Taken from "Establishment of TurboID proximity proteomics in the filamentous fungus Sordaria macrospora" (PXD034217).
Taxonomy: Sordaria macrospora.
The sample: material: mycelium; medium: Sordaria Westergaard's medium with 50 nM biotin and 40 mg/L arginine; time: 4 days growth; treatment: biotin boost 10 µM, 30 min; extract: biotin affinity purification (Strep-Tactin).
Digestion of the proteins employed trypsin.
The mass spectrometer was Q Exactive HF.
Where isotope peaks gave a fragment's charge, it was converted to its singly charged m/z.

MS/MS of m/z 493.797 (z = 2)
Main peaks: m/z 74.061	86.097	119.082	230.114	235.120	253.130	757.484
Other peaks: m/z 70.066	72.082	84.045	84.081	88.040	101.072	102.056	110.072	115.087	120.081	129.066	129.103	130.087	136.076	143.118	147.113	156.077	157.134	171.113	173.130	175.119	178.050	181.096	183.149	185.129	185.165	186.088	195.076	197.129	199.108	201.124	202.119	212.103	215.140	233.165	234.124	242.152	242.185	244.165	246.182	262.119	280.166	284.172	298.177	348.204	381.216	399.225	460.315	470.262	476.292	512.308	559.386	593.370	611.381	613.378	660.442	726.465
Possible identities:
  TQPTVTLVK - 0.99
PTMs: none
Molecular formula: C44H79N11O14
Matched intensity: 41%
Bonds covered: 5 of 8
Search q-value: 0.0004
From protein: Importin N-terminal domain-containing protein (SMACR_03371, A0A8S8ZXC8)
Location: 756-764
Species: Sordaria macrospora
Observed mass: 985.579 Da
Peak annotations: 147.113 = y1, 246.182 = y2, 460.315 = y4, 559.386 = y5, 757.484 = y7, 230.114 = b2, 129.103 = y1-H2O, 130.087 = y1-NH3, 212.103 = b2-H2O, 74.061 = a1, 202.119 = a2, 280.166 = int. PTV-H2O, 298.177 = int. PTV, 399.225 = int. PTVT, 512.308 = int. PTVTL, 611.381 = int. PTVTLV, 70.066 = P immonium, 72.082 = V immonium, 84.045 = Q-NH3 immonium, 84.081 = K-NH3 immonium, 86.097 = L/I immonium, 101.072 = Q immonium